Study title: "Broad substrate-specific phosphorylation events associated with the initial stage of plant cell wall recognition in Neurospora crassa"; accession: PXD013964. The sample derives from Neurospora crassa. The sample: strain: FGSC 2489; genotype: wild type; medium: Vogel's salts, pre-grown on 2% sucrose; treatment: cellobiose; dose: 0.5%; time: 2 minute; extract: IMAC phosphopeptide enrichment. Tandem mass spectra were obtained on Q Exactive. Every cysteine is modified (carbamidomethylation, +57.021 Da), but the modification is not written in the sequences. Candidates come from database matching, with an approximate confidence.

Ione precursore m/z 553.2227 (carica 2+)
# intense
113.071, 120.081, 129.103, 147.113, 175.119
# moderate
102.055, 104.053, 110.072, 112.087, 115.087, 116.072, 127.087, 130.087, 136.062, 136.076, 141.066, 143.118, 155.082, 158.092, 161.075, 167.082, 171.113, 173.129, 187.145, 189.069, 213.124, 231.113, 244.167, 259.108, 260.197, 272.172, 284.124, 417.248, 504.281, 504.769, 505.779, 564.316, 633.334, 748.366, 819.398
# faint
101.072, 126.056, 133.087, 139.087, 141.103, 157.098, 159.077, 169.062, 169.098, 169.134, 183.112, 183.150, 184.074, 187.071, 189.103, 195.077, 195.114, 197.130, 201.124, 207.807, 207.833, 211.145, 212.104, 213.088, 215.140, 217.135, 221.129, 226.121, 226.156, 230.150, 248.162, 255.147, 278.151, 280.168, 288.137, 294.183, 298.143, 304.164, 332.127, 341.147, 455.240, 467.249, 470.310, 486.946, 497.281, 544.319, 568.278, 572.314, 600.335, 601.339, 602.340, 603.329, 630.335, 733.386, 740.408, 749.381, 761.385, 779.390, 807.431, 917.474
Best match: GMADS[Phospho]FLER [0.99]
Mods: phosphorylation on S5
Elemental formula: C43H69N12O18PS
Precursor error: -0.2 ppm
Bond coverage: 5 of 8
Observed mass: 1104.431 Da
Annotated peaks: 175.12 (y1 +R) | 304.16 (y2 +E) | 417.25 (y3 +L) | 564.32 (y4 +F) | 189.07 (b2 +GM) | 158.09 (y1-NH3) | 633.33 (y5-H3PO4) | 748.37 (y6-H3PO4) | 819.40 (y7-H3PO4) | 161.08 (a2) | 102.06 (imm E) | 104.05 (imm M) | 112.09 (imm R-NH3) | 120.08 (imm F) | 749.38 (y6-H3PO4 M+1)